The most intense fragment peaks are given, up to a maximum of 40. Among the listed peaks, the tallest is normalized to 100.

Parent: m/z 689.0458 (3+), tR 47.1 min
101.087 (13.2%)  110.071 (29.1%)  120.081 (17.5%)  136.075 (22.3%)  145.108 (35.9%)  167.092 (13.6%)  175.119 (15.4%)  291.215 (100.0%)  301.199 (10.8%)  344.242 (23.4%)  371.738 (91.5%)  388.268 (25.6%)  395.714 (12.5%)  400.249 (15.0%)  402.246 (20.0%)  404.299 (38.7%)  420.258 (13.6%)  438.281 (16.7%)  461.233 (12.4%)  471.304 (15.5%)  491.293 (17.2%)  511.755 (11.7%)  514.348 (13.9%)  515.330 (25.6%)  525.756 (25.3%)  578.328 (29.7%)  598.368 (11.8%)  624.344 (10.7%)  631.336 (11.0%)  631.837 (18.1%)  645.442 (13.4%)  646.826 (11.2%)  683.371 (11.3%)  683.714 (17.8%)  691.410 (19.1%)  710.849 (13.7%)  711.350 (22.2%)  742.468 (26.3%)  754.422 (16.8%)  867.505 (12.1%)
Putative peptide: (+144.10)-DEEK(+144.10)MELQEIQLK(+144.10)
Probability correct: 0.50
Runners-up: (+144.10)-DEEK(+144.10)MEIQEIQLK(+144.10), probability 0.50
Precursor neutral mass: 2064.116 Da
Fragment ions (first sequence):
ion	m/z
y1	291.215
y2	404.299
whole tag	145.108
y3-17	515.330
b6^2	525.756
b9^2 M+1	711.350
y3-18	514.348
b9^2	710.849
y4	645.442
b4^2	395.714
b5^2	461.233
p-17^3	683.371

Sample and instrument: Sample source (organism): Homo sapiens. Experimental condition: material: brain vessel tissue; groups in itraq mix: control and three intracranial aneurysm subgroups (pooled). Protease for the digest: trypsin. MS instrument: LTQ Orbitrap | fragmentation: HCD.